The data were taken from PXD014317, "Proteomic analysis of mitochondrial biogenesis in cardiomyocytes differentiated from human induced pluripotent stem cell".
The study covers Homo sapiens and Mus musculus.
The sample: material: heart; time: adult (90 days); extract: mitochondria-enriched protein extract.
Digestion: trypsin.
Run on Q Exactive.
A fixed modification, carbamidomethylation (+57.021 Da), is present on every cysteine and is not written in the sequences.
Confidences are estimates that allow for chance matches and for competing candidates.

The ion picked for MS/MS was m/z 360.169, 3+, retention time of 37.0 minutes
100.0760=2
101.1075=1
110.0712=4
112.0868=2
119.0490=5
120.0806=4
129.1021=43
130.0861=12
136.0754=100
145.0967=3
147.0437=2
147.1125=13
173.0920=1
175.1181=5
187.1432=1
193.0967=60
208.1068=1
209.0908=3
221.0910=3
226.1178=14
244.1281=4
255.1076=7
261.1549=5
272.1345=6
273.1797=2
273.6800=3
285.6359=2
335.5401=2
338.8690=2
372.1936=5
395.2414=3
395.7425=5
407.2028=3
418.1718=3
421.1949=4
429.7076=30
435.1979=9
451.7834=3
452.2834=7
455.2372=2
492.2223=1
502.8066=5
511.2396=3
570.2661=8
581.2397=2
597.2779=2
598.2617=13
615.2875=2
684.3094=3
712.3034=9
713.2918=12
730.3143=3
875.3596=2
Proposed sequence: GYDRYYNK
Confidence: 0.99
Competing matches: none close
Molecular formula: C49H67N13O15; Matched intensity: 70%; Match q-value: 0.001; Protein: ATP synthase F(0) complex subunit f, mitochondrial (Atp5mf, P56135); Species: Mus musculus; Neutral mass: 1077.485 Da
Assigned peaks:
ion	m/z
Imm-K	101.1075
Imm-R-NH3	112.0868
y1-H2O	129.1021
y1-NH3	130.0861
Imm-Y	136.0754
y1	147.1125
a2	193.0967
b2	221.0910
y2-NH3	244.1281
y2	261.1549
int DR	272.1345
y5²⁺	372.1936
y6-NH3²⁺	421.1949
y6²⁺	429.7076
int YDR	435.1979
b4	492.2223
y7²⁺	511.2396
int RYYN	597.2779
int YDRY	598.2617